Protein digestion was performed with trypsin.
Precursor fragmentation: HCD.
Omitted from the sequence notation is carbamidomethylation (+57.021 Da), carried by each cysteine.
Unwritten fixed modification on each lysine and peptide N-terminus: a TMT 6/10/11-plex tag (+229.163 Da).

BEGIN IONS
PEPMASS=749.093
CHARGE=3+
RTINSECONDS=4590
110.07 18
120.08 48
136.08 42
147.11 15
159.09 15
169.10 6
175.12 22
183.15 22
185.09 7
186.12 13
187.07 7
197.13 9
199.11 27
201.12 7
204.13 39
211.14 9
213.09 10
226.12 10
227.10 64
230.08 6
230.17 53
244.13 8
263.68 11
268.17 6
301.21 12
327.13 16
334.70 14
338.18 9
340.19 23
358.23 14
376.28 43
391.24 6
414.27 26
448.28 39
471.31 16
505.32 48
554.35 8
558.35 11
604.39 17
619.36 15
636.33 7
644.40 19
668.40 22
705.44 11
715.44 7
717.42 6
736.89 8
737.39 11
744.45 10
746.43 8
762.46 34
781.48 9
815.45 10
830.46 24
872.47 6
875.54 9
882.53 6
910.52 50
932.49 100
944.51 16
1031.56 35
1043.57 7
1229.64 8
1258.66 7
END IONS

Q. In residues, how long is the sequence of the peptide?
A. The peptide is 17 residues long.

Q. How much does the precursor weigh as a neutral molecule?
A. Result 2244.257 Da; calc: (m/z − 1.00728) × 3.

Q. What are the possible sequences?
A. QISSTADVPELLGTVEK, 99%

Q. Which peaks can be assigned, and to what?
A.
230.17  whole tag
340.19  int(PEL)
358.23  b1
376.28  y1
471.31  b2
505.32  y2
558.35  b3
604.39  y3
705.44  y4
744.45  y5-H2O
746.43  b5
762.46  y5
875.54  y6
932.49  b7
1031.56  b8

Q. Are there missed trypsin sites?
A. None present.

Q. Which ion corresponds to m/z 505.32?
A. At m/z 505.32 the ion is y2, which denotes the last 2 residues (EK), charge 1+.

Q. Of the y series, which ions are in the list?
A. y1, y2, y3, y4, y5 and y6.